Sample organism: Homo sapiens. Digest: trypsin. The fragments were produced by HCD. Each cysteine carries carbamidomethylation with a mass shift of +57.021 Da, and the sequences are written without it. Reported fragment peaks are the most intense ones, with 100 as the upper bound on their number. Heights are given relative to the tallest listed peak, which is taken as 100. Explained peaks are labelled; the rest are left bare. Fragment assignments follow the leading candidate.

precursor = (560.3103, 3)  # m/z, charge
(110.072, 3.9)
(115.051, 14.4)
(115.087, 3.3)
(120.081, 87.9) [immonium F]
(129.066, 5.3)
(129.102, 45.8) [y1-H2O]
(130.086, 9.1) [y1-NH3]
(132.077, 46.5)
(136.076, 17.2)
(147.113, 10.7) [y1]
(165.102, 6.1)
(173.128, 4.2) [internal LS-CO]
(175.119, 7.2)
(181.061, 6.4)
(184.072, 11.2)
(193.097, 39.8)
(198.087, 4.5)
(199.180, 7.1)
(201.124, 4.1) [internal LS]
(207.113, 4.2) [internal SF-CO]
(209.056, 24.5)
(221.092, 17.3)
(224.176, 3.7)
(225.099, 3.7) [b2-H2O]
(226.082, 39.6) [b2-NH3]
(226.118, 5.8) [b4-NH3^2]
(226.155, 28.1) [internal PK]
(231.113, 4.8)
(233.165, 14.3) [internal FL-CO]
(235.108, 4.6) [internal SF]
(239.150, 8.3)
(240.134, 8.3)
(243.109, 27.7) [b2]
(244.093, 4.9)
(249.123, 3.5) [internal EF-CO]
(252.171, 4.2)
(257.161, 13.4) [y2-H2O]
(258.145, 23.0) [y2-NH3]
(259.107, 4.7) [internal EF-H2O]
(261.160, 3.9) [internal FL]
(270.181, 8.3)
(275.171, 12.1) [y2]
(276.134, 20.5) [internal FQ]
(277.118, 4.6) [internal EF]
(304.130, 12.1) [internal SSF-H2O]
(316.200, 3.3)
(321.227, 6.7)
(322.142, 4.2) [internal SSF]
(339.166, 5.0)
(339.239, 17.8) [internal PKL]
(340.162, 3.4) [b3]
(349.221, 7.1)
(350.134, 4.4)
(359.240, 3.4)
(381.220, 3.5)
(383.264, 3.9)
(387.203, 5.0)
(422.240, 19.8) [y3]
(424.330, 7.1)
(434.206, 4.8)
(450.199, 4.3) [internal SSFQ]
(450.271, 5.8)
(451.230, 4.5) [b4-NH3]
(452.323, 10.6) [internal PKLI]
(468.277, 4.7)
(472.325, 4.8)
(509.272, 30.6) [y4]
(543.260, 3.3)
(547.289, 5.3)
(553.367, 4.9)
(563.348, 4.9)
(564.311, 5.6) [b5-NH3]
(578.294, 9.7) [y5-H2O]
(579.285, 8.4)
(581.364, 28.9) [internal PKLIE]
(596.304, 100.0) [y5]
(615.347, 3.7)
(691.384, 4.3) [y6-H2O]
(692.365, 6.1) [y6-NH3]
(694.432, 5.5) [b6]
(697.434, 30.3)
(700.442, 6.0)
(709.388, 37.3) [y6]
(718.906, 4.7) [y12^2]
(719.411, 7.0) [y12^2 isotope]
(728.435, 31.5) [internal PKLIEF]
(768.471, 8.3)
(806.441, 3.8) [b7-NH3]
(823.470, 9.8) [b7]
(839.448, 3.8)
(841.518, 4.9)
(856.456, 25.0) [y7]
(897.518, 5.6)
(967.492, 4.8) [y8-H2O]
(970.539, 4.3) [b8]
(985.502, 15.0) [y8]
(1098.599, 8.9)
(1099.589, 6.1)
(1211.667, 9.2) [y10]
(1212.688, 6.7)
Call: NQPKLIEFLSSFQK (0.99)
Chemical formula: C78H123N19O22
Calculated mass: 1677.9090 Da
Cleavages seen: 11 of 13
Protein match: Calcium-binding protein 39-like (CAB39L, Q9H9S4)
Location: 297-310
Residues the ladder does not order: N1-Q2